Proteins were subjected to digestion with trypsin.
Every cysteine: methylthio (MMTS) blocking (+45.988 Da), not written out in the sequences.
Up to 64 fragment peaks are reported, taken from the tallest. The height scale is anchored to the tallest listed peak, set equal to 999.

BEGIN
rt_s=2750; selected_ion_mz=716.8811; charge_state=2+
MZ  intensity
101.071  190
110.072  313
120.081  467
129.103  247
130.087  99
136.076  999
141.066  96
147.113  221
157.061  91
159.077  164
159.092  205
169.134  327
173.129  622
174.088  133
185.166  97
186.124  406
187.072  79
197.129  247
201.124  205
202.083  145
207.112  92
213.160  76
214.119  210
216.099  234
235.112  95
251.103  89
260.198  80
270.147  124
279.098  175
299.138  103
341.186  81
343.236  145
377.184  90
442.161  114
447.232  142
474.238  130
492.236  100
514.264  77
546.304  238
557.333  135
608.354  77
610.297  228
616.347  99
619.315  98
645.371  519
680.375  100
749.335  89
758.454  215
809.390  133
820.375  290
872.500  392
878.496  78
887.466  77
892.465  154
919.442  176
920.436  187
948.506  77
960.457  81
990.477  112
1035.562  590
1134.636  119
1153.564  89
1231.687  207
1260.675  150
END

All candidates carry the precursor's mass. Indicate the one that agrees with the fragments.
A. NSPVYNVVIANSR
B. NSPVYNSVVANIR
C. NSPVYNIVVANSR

Option C. Match counts for b and y ions: 9 for A, 8 for B and 12 for C.

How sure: 0.99
Labelled peaks: 447.232 y(4), 546.304 y(5), 645.371 y(6), 758.454 y(7), 872.500 y(8), 1035.562 y(9), 1134.636 y(10), 1231.687 y(11), 616.347 y(11)²⁺, 202.083 b(2), 299.138 b(3), 887.466 b(8), 174.088 a(2), 377.184 int. VYN, 474.238 int. PVYN, 136.076 Imm-Y
Probable second peptide in the scan: YDYAVAEQCPVK, charge 2, m/z 716.32; its peaks: 147.113 y(1), 279.098 b(2), 343.236 y(3), 442.161 b(3), 492.236 y(4), 749.335 y(6), 820.375 y(7), 919.442 y(8), 990.477 y(9)